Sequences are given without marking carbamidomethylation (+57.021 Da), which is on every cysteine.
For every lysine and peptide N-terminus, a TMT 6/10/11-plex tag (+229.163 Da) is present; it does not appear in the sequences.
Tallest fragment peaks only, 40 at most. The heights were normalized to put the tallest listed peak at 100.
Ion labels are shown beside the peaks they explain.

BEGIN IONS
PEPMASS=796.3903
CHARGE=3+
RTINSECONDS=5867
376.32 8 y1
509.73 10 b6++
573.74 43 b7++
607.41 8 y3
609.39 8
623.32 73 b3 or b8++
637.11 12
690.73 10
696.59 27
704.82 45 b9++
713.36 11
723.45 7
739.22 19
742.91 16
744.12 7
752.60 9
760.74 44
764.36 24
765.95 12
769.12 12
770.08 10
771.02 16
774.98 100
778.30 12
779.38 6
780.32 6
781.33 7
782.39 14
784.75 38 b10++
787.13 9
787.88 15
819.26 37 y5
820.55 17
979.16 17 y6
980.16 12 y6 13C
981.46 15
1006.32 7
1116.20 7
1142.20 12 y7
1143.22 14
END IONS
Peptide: FVFHQ(deam)EQVYCPDCAK - 65%; FVFHQEQ(deam)VYCPDCAK - 25%

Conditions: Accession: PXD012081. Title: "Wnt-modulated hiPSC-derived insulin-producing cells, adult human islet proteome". The biological material was derived from Homo sapiens. The sample: run type: fraction series; material: hiPSC-derived pancreatic endocrine cells and adult pancreatic islets (mixed in TMT pool); extract: basic pH reversed-phase peptide fraction. Protease used: trypsin. MS/MS on Orbitrap Fusion, fragmentation by CID. Fragment tolerance: 0.5 m/z.